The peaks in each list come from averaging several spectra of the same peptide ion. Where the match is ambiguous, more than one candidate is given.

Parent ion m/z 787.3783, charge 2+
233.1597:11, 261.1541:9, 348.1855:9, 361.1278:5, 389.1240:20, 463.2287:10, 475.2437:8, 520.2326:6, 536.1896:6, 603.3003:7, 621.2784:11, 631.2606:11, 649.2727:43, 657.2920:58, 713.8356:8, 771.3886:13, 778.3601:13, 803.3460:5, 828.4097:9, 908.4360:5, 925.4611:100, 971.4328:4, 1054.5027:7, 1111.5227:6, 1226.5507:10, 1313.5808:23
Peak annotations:
a2 233.1597
b2 261.1541
b3 348.1855
int SN(+0.98)GE 389.1240
y4 475.2437
b5 520.2326
y5 603.3003
a6 621.2784
b6-H2O 631.2606
b6 649.2727
y13^2 657.2920
y14^2 713.8356
y7 771.3886
precursor-H2O^2 778.3601
b8 803.3460
y8 828.4097
y9-NH3 908.4360
y9 925.4611
b10 971.4328
y10 1054.5027
y11 1111.5227
y12 1226.5507
y13 1313.5808
Assignment: FISN(+0.98)GEPGPAQNVDK
Certainty: secure
Next best: none
Modifications: deamidation on N4
Calculated mass: 1572.7420 Da
Bond coverage: 10 of 14

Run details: The origin of the sample is Zea mays. How were the ions fragmented? By CID.